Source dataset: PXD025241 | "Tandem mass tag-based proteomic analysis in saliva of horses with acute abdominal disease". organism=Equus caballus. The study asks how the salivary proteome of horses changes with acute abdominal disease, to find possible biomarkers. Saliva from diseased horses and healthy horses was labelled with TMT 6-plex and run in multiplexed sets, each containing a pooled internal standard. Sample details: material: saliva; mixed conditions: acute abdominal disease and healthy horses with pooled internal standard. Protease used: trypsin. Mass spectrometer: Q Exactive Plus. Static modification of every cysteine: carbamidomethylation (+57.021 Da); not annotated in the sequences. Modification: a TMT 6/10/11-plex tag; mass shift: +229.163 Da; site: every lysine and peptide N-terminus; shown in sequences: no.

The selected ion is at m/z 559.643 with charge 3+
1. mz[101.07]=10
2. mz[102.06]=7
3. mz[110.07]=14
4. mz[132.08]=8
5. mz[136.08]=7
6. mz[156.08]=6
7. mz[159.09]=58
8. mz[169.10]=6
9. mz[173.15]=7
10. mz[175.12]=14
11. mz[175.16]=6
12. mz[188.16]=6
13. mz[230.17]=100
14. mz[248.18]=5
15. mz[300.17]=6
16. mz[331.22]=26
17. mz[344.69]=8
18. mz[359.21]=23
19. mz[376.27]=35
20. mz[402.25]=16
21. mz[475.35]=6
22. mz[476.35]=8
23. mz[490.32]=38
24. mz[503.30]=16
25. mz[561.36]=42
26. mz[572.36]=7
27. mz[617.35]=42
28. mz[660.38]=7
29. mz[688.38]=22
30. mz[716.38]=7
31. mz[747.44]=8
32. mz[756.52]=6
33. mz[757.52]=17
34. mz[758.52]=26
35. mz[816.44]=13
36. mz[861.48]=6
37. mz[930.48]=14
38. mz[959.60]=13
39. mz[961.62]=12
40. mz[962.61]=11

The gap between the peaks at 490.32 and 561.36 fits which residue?
The interval measures 71.04 and matches alanine (A), residue mass 71.04.

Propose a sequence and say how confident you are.
TATNAQNWANK
Chance of being right: 0.99

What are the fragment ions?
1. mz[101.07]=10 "immonium Q"
2. mz[102.06]=7 "?"
3. mz[110.07]=14 "?"
4. mz[132.08]=8 "?"
5. mz[136.08]=7 "?"
6. mz[156.08]=6 "?"
7. mz[159.09]=58 "immonium W"
8. mz[169.10]=6 "?"
9. mz[173.15]=7 "?"
10. mz[175.12]=14 "?"
11. mz[175.16]=6 "?"
12. mz[188.16]=6 "?"
13. mz[230.17]=100 "tag ion"
14. mz[248.18]=5 "?"
15. mz[300.17]=6 "?"
16. mz[331.22]=26 "b1"
17. mz[344.69]=8 "?"
18. mz[359.21]=23 "?"
19. mz[376.27]=35 "y1"
20. mz[402.25]=16 "b2"
21. mz[475.35]=6 "?"
22. mz[476.35]=8 "?"
23. mz[490.32]=38 "y2"
24. mz[503.30]=16 "b3"
25. mz[561.36]=42 "y3"
26. mz[572.36]=7 "?"
27. mz[617.35]=42 "b4"
28. mz[660.38]=7 "?"
29. mz[688.38]=22 "b5"
30. mz[716.38]=7 "?"
31. mz[747.44]=8 "y4"
32. mz[756.52]=6 "?"
33. mz[757.52]=17 "?"
34. mz[758.52]=26 "?"
35. mz[816.44]=13 "b6"
36. mz[861.48]=6 "y5"
37. mz[930.48]=14 "b7"
38. mz[959.60]=13 "?"
39. mz[961.62]=12 "?"
40. mz[962.61]=11 "?"